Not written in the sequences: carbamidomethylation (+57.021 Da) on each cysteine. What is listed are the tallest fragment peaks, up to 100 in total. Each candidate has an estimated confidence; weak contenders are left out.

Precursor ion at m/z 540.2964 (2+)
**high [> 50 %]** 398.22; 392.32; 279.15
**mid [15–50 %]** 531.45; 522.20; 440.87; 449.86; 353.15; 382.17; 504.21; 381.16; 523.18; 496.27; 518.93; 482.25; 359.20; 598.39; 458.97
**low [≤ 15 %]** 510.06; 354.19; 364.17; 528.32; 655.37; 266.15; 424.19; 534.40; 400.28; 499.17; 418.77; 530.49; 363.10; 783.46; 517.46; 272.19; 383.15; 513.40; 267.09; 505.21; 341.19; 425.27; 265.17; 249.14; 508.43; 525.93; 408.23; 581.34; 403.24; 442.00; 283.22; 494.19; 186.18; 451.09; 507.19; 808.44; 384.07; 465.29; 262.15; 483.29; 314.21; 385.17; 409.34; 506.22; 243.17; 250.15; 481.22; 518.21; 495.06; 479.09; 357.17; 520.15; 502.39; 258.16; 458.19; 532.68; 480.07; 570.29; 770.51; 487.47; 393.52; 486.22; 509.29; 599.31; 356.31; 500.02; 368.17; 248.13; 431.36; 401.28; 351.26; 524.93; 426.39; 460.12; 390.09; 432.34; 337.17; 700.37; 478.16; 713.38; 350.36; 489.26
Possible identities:
* RDKVVGKDY (near certain, 99%)
Error: +1.1 ppm; Matched intensity: 26%; Cleavages seen: 6 of 8; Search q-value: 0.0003; Protein match: F-actin-capping protein subunit beta (CAPZB, P47756); Position in protein: 51-59; Taxon: Homo sapiens; Order taken from the database: R1-D2
Peak assignments: b7++ 392.32 | precursor-H2O++ 531.45 | b8++ 449.86 | b3-H2O+ 382.17 | y4+ 482.25 | b5+ 598.39 | b6+ 655.37 | b3+ 400.28 | b7+ 783.46 | b2+ 272.19 | y7+ 808.44 | y4+ isotope 483.29 | b5+ isotope 599.31 | b3+ isotope 401.28

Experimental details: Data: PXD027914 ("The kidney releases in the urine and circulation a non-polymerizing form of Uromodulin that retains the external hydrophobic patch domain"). Organism(s): Homo sapiens. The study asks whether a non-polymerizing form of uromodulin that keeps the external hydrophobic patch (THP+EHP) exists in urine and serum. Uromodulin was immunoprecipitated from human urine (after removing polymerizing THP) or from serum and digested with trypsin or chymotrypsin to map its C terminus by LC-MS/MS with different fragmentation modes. The sample: method: Orbitrap Fusion Lumos, chymotrypsin digest, CID. Proteolysis was carried out with chymotrypsin. Fragmentation mode: CID. Fragment masses are of low resolution, good to about 0.5 m/z.